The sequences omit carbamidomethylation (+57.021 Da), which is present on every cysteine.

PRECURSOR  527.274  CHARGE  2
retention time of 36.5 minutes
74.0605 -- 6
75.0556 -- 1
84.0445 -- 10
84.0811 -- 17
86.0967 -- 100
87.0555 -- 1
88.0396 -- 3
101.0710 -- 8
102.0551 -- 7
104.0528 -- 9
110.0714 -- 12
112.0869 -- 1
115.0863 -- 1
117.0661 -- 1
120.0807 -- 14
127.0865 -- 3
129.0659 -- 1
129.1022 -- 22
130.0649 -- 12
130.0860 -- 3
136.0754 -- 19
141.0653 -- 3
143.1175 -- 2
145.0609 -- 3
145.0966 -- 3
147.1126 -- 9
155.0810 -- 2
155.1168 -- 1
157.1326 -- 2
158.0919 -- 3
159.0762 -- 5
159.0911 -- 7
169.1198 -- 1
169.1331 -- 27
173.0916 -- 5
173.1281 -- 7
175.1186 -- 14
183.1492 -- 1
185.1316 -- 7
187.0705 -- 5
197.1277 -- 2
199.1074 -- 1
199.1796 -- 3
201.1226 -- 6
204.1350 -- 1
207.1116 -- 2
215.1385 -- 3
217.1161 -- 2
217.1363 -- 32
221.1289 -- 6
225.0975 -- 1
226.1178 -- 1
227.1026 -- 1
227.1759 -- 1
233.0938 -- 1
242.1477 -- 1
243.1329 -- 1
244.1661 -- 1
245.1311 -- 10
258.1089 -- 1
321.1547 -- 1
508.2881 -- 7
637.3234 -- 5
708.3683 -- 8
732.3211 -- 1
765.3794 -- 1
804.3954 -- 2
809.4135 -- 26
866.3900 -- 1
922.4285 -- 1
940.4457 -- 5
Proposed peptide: IMTAEGLYR - 0.99
Modified residues: none
Formula: C46H76N12O14S
Theoretical neutral mass: 1052.5325 Da
Share of listed intensity explained: 57%
Cleavages seen: 6 of 8
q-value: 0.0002
Organism: Homo sapiens
Residues whose order the peaks leave open: G6-Y8
Peak assignments:
74.0605  immonium T
84.0445  immonium E-H2O
86.0967  immonium L/I
102.0551  immonium E
104.0528  immonium M
112.0869  immonium R-NH3
136.0754  immonium Y
145.0966  internal TA-CO
155.0810  internal TA-H2O
158.0919  y1-NH3
159.0762  internal EG-CO
173.0916  internal TA
175.1186  y1
187.0705  internal EG
217.1363  a2
233.0938  internal MT
245.1311  b2
258.1089  internal AEG
321.1547  y2-NH3
508.2881  y4
637.3234  y5
708.3683  y6
809.4135  y7
922.4285  y8-H2O
940.4457  y8

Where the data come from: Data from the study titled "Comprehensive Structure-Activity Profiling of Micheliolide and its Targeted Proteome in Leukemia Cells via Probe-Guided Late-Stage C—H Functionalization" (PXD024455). organism=Homo sapiens. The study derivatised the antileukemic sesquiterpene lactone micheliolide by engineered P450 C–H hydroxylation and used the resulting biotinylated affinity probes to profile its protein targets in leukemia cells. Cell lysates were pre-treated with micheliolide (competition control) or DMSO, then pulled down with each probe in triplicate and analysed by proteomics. Conditions of this sample: strain: M9-ENL1; material: cell lysate; extract: neutravidin pull-down with biotinylated micheliolide probe. The protein sample was treated with trypsin for digestion. Tandem mass spectra were obtained on Q Exactive Plus by means of HCD fragmentation.